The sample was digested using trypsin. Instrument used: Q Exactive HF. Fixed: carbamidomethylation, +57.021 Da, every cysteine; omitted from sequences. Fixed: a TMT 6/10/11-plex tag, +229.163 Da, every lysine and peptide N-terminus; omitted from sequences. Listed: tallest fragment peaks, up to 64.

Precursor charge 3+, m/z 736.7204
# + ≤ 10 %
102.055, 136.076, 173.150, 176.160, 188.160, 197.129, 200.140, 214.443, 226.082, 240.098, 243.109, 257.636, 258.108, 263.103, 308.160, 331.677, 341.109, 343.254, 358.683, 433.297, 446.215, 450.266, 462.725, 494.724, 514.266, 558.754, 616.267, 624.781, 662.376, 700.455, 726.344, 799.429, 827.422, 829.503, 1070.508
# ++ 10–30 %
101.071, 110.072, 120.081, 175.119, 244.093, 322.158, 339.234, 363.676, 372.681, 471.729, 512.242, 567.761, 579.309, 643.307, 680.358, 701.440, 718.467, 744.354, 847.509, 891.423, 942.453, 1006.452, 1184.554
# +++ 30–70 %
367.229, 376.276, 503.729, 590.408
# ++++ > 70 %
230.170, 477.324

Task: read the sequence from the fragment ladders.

Precursor m/z 736.7204, charge 3+, neutral mass 2207.139 Da.

y ladder, read from the C-terminal end, beginning with water plus a proton (19.018):
y1 376.276: +357.258 = K(+229.16)
y2 477.324: +101.048 = T
y3 590.408: +113.084 = L/I
y4 718.467: +128.059 = Q
y5 847.509: +129.042 = E
Whole peptide (MH+) minus the last y ion: 1360.64 = an unresolved gap

b ladder, read from the N-terminal end, beginning with a proton (1.007):
b1 367.229: +366.222 = H with the terminal +229.16
b2 514.266: +147.037 = M(+15.99)
b3 643.307: +129.041 = E
b4 744.354: +101.047 = T
b5 891.423: +147.069 = F
b6 1006.452: +115.029 = D

The complement of y 847.509 lies 355.19 from b 1006.452: an unresolved gap

Partial sequence: HM[Oxidation]ETFD<gap 355.19>EQLTK. I and L are not distinguished.

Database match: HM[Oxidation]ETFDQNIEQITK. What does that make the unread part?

Gap 355.19 -> QNI (355.186)
The whole peptide comes to 2207.130 Da, against 2207.139 measured.

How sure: 99%
Annotated peaks: 101.071 immonium Q | 102.055 immonium E | 110.072 immonium H | 120.081 immonium F | 230.170 whole tag | 240.098 internal EQ-18 | 243.109 internal QN | 244.093 internal DQ | 257.636 b2^2+ | 258.108 internal EQ | 263.103 internal FD | 322.158 b3^2+ | 339.234 a1 | 363.676 b4-18^2+ | 367.229 b1 | 372.681 b4^2+ | 376.276 y1 | 446.215 b5^2+ | 450.266 b2-64 | 477.324 y2 | 494.724 b6-18^2+ | 503.729 b6^2+ | 514.266 b2 | 558.754 b7-18^2+ | 567.761 b7^2+ | 579.309 b3-64 | 590.408 y3 | 616.267 b8-17^2+ | 624.781 b8^2+ | 643.307 b3 | 680.358 b4-64 | 700.455 y4-18 | 701.440 y4-17 | 718.467 y4 | 726.344 b4-18 | 744.354 b4 | 827.422 b5-64 | 829.503 y5-18 | 847.509 y5 | 891.423 b5 | 942.453 b6-64 | 1006.452 b6 | 1070.508 b7-64 | 1184.554 b8-64